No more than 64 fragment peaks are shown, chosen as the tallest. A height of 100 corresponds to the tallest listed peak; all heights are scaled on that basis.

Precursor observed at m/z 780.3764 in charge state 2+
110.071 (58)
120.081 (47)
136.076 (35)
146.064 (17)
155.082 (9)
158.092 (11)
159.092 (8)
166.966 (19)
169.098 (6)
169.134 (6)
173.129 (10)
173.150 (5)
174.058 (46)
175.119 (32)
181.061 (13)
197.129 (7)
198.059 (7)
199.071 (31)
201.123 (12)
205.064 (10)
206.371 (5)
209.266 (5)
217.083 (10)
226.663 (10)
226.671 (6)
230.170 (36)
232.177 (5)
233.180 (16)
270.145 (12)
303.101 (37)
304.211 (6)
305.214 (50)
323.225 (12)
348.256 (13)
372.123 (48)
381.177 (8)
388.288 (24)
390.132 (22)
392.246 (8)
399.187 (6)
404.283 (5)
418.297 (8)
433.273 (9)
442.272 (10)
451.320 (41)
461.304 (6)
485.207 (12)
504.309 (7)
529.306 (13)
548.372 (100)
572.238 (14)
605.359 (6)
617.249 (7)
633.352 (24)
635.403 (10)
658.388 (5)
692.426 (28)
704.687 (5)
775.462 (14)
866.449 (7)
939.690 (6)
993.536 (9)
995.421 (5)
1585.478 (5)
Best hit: (ac)-MESISMM(ox)GSPK(tmtpro) [moderate, 65%]; else (ac)-MESISM(ox)MGSPK(tmtpro) [very weak, 35%]
Organism: Homo sapiens
Ions assigned under the best match:
y1	451.320
y2	548.372
y3	635.403
y4	692.426
b1	174.058
b2	303.101
b3	390.132
y5-CH4SO	775.462
y7-CH4SO	993.536
b3-H2O	372.123
b4-H2O	485.207
b5-H2O	572.238
a1	146.064
intact tag	305.214

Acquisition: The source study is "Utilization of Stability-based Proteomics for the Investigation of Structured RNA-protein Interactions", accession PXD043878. Sample: Homo sapiens. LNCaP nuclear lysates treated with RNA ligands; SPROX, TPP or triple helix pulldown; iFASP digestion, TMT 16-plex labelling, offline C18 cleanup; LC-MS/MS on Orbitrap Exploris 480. Recorded for this sample: strain: LNCaP; material: nuclear lysate. Enzyme used for proteolysis: trypsin. Precursors were fragmented using HCD; instrument: Orbitrap Exploris 480.